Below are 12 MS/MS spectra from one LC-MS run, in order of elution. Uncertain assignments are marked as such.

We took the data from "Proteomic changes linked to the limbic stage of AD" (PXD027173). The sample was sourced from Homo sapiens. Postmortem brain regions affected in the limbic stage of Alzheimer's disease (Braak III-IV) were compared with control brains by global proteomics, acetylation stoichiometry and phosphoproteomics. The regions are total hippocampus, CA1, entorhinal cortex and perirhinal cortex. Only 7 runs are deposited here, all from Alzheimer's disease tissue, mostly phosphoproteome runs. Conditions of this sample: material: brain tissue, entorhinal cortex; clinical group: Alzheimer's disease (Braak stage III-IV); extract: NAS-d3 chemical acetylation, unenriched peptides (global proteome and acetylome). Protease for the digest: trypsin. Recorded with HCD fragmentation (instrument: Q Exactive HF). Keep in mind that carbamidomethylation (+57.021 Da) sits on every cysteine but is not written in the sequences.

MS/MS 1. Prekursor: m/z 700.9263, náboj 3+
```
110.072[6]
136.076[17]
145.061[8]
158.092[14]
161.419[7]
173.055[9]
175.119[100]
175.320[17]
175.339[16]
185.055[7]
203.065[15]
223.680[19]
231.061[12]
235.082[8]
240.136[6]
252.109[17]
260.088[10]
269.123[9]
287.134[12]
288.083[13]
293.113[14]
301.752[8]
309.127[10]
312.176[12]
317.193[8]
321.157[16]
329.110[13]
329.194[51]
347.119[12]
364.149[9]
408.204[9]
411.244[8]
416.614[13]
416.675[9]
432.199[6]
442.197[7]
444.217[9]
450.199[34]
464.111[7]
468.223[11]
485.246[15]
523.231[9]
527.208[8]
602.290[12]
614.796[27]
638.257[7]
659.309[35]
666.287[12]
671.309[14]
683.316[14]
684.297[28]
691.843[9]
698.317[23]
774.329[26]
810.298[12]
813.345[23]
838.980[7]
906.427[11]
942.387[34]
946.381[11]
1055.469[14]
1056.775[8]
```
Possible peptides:
  NHGVDDDGDDDGDDGGTDGPR (confidence 99%)
Formula: C78H113N27O42 | Monoisotopic mass: 2099.7536 Da | Precursor error: +1.6 ppm | Explained intensity: 38% | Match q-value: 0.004
Fragment annotation:
- 110.072: imm(H)
- 158.092: y1-NH3
- 175.119: y1
- 235.082: b2-NH3
- 252.109: b2
- 288.083: int. DDG
- 309.127: b3
- 321.157: y7-H2O^2+
- 329.194: y3
- 408.204: b4
- 444.217: y4
- 523.231: b5
- 602.290: y6
- 638.257: b6
- 659.309: y7
- 774.329: y8
- 810.298: b8
- 946.381: y10

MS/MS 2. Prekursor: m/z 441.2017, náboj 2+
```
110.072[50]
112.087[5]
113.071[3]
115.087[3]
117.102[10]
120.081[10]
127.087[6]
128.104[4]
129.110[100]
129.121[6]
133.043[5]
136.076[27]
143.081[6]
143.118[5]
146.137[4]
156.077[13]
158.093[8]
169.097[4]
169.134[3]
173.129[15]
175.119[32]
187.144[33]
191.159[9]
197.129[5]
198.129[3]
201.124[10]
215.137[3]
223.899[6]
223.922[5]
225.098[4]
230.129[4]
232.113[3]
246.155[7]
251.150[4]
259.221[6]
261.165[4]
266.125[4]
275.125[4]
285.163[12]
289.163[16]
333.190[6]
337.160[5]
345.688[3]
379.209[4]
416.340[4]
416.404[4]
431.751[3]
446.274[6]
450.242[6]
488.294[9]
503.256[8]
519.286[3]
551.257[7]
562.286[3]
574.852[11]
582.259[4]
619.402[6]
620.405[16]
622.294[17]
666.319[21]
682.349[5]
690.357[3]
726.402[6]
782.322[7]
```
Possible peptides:
  VCAFDNR (confidence 85%)
Formula: C36H56N12O12S | Monoisotopic mass: 880.3861 Da | Precursor error: +3.1 ppm | Explained intensity: 17% | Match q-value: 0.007
Fragment annotation:
- 112.087: imm(R-NH3)
- 120.081: imm(F)
- 133.043: imm(C(cam))
- 158.093: y1-NH3
- 175.119: y1
- 232.113: a2
- 289.163: y2
- 551.257: y4
- 622.294: y5
- 782.322: y6

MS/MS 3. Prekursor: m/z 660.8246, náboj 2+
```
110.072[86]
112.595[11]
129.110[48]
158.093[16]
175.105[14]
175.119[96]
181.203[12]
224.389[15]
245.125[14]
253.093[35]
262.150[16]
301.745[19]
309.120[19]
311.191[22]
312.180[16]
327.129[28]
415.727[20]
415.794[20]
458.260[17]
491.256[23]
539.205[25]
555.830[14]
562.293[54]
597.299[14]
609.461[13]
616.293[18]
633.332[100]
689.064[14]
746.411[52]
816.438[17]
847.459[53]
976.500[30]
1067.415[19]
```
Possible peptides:
  ESQETLAATQSR (confidence 99%)
Formula: C52H89N17O23 | Monoisotopic mass: 1319.6317 Da | Precursor error: +2.2 ppm | Explained intensity: 52% | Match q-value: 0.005
Fragment annotation:
- 158.093: y1-NH3
- 175.119: y1
- 245.125: y2-NH3
- 262.150: y2
- 327.129: b3-H2O
- 415.727: y8-NH3^2+
- 491.256: y4
- 562.293: y5
- 633.332: y6
- 746.411: y7
- 847.459: y8
- 976.500: y9

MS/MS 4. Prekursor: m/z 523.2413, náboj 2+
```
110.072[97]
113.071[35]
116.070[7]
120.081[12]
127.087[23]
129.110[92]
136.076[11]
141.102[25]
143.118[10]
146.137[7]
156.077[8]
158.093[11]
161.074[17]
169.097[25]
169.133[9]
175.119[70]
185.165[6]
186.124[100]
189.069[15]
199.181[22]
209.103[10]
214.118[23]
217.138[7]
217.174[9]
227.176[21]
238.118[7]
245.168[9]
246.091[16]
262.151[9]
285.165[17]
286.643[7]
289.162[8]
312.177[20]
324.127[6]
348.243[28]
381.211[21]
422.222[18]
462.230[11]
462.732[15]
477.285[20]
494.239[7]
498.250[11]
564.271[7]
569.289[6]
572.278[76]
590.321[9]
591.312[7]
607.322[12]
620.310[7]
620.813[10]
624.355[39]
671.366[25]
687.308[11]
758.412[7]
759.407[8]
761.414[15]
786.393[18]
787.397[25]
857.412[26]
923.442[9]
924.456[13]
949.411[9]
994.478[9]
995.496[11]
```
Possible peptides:
  GMGLDPQGDR (confidence 75%)
Fragment annotation:
- 158.093: y1-NH3
- 161.074: a2
- 175.119: y1
- 189.069: b2
- 246.091: b3
- 286.643: y5^2+
- 572.278: y5
- 687.308: y6
- 857.412: y8

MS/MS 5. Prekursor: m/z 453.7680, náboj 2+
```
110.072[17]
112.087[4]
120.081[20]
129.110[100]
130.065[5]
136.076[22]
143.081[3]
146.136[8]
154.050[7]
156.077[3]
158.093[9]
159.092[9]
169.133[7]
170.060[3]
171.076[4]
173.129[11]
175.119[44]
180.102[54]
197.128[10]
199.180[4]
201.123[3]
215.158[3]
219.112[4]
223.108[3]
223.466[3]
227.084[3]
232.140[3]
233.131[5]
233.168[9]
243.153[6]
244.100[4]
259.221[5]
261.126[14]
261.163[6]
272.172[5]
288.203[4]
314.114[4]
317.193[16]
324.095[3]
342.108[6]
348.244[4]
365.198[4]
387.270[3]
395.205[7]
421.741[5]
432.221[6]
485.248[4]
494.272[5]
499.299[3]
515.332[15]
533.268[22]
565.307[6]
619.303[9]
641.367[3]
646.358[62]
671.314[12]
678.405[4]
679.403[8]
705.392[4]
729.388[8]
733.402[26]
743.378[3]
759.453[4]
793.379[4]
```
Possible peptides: no reliable match

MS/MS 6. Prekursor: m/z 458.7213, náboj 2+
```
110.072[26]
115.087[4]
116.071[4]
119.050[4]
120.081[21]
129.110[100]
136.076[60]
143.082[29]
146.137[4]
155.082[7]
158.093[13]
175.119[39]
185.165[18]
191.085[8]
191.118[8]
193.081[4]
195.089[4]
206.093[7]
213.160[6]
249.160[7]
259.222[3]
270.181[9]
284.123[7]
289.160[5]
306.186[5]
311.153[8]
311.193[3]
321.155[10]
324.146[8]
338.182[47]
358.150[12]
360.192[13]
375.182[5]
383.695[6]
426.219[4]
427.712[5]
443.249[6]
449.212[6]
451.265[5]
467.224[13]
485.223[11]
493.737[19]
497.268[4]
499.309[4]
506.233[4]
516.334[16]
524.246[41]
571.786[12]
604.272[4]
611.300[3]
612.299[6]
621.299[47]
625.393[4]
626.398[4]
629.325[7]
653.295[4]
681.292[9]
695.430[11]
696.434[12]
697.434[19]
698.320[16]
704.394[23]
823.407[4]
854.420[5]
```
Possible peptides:
  AFSYICR (confidence 45%)
Fragment annotation:
- 120.081: imm(F)
- 136.076: imm(Y)
- 158.093: y1-NH3
- 175.119: y1
- 191.118: a2
- 611.300: y4
- 681.292: y5-NH3
- 698.320: y5

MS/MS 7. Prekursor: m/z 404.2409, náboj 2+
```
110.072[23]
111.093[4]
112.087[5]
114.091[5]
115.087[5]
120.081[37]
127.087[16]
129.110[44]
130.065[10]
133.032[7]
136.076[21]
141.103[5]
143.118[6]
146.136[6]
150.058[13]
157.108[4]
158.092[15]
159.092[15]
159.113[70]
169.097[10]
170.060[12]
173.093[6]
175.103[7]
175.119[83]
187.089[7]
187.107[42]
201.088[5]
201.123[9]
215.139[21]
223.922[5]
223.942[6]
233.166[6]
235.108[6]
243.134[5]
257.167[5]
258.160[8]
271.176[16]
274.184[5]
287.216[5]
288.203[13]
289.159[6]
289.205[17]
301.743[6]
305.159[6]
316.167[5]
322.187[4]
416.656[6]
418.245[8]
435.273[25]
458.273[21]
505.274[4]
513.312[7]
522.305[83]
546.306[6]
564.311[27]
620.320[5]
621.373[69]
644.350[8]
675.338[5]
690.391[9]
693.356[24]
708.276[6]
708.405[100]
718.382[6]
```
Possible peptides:
  VSVSFIR (confidence 98%)
Formula: C37H62N10O10 | Monoisotopic mass: 806.4650 Da | Precursor error: +2.7 ppm | Explained intensity: 57% | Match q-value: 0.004
Fragment annotation:
- 112.087: imm(R-NH3)
- 120.081: imm(F)
- 157.108: y1-H2O
- 158.092: y1-NH3
- 159.113: a2
- 169.097: b2-H2O
- 175.119: y1
- 187.107: b2
- 235.108: int. SF
- 271.176: y2-NH3
- 288.203: y2
- 418.245: y3-NH3
- 435.273: y3
- 505.274: y4-NH3
- 522.305: y4
- 621.373: y5
- 690.391: y6-H2O
- 708.405: y6

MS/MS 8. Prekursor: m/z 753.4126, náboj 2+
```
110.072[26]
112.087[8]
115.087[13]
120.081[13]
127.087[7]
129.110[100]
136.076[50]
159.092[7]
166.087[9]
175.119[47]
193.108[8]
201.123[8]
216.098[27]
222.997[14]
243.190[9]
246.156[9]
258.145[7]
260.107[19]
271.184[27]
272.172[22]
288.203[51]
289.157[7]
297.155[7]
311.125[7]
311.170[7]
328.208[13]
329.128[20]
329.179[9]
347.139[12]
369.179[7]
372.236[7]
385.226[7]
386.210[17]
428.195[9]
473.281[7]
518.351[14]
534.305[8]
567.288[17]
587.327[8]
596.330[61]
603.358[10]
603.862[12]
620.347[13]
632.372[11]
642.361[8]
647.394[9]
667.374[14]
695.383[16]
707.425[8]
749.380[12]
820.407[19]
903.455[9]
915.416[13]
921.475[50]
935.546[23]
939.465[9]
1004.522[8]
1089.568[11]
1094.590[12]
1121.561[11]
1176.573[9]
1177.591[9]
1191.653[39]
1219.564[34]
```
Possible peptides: not identified

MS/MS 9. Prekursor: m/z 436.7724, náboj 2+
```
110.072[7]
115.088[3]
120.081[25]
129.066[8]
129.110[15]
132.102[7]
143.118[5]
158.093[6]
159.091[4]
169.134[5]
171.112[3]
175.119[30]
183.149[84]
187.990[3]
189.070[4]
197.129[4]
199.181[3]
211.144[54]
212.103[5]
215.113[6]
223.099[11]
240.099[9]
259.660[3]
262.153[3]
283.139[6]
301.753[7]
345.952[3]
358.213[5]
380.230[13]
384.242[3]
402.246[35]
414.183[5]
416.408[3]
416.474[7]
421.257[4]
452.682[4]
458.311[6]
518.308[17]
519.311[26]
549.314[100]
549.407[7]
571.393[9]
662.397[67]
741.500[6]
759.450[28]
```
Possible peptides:
  LPLFGLGR (confidence 90%)
Formula: C42H69N11O9 | Monoisotopic mass: 871.5280 Da | Precursor error: +2.6 ppm | Explained intensity: 69% | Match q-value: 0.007
Fragment annotation:
- 120.081: imm(F)
- 143.118: int. GL-CO
- 158.093: y1-NH3
- 171.112: int. GL
- 175.119: y1
- 183.149: a2
- 211.144: b2
- 215.113: y2-NH3
- 358.213: int. PLF
- 380.230: y7^2+
- 402.246: y4
- 549.314: y5
- 662.397: y6
- 759.450: y7

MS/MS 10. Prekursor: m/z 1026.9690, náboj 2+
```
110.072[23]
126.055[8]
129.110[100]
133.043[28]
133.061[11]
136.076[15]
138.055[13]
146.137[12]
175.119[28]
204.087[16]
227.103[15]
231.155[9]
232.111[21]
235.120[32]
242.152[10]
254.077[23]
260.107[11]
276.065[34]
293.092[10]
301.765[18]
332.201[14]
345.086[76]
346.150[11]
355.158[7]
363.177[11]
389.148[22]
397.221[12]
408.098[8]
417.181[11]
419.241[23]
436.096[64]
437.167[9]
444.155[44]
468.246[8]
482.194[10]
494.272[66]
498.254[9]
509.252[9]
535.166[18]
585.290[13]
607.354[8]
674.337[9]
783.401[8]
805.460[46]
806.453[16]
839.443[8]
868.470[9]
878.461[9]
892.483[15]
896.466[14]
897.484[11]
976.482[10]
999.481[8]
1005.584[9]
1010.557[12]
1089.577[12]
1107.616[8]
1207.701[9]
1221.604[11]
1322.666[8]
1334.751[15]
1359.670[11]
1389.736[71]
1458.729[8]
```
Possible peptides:
  DCCVEPGTELSPTLPHQL (confidence 98%)
Formula: C86H137N23O31S2 | Monoisotopic mass: 2051.9292 Da | Precursor error: -2.8 ppm | Explained intensity: 38% | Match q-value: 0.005
Fragment annotation:
- 110.072: imm(H)
- 133.043: imm(C(cam))
- 242.152: y2-H2O
- 276.065: b2
- 363.177: int. PHQ
- 389.148: int. CVE
- 397.221: y3
- 408.098: a3
- 436.096: b3
- 494.272: y4
- 498.254: int. PGTEL
- 535.166: b4
- 585.290: int. PGTELS
- 607.354: y5
- 805.460: y7
- 892.483: y8
- 1005.584: y9
- 1389.736: y13

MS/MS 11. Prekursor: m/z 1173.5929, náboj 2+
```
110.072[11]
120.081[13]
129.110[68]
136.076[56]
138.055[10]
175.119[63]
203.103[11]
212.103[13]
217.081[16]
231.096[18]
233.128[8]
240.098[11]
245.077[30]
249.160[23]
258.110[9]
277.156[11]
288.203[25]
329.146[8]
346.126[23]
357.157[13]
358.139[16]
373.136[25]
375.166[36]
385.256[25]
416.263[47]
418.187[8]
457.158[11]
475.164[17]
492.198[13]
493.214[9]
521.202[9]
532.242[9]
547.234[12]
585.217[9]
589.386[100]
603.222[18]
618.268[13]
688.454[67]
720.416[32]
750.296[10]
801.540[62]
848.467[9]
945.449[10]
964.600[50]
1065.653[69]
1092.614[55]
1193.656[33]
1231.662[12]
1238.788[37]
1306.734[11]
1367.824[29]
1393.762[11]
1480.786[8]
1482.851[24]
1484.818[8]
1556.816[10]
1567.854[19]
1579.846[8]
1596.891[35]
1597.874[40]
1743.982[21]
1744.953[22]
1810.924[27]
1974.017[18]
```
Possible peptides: unknown

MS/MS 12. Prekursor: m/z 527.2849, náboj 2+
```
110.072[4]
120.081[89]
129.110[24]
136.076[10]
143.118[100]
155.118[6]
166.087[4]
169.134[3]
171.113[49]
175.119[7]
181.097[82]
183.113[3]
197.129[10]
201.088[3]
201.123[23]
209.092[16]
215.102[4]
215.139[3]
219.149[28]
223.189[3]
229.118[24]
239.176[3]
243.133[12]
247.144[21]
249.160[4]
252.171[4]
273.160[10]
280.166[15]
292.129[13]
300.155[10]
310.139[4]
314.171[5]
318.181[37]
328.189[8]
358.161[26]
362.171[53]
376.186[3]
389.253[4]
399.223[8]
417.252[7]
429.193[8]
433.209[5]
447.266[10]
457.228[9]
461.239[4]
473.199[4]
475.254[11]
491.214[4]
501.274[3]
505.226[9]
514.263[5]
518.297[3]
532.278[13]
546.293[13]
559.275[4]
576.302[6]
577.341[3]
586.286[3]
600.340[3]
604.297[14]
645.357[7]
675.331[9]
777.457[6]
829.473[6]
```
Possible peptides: unknown